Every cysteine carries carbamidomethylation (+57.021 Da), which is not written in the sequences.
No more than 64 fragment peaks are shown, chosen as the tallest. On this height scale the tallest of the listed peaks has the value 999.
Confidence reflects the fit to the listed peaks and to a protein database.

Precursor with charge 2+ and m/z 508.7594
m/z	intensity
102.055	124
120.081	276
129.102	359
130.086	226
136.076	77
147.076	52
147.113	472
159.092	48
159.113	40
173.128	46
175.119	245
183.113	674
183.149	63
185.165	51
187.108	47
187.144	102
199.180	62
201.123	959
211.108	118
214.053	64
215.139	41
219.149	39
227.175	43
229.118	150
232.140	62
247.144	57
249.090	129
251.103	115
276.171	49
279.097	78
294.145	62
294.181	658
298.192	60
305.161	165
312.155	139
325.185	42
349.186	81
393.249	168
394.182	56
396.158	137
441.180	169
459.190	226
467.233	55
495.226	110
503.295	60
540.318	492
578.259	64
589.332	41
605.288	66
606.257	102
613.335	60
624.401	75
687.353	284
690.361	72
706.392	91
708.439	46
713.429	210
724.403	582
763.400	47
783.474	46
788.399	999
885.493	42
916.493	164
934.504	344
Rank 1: EVTM[Oxidation]FVFK
Confidence: secure
Mods: oxidation on M4 | Elemental formula: C48H73N9O13S | Calculated monoisotopic mass: 1015.5049 Da | Matched intensity: 63% | Cleavages seen: 6 of 7 | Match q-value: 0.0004 | Neutral mass: 1015.504 Da
Matched peaks:
a_1: 102.055
imm. F: 120.081
y_1-H2O: 129.102
y_1-NH3: 130.086
y_1: 147.113
a_2: 201.123
b_2-H2O: 211.108
int. FV-CO: 219.149
b_2: 229.118
int. FV: 247.144
int. TM[Oxidation]: 249.090
y_2-H2O: 276.171
y_2: 294.181
b_3-H2O: 312.155
y_3: 393.249
int. M[Oxidation]FV: 394.182
int. TM[Oxidation]F: 396.158
b_4-H2O: 459.190
int. VTM[Oxidation]F: 495.226
y_4: 540.318
b_5-H2O: 606.257
y_5: 687.353
y_6-CH4SO: 724.403
y_6: 788.399

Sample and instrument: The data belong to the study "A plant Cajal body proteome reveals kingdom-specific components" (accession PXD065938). The sample analysed here came from Nicotiana benthamiana. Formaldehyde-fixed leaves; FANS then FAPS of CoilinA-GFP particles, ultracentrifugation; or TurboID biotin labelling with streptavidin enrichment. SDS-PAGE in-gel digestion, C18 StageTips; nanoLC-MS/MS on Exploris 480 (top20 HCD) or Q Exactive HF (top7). Sample conditions: material: leaf nuclear fractions and isolated Cajal bodies; extract: fluorescence-activated sorted nuclei and particles, crosslink reversed; method: label-free, Orbitrap Exploris 480, top20 HCD; pooled peak list. Digestion: trypsin. The peak lists were processed by MaxQuant, which moves fragments of known charge to their 1+ m/z.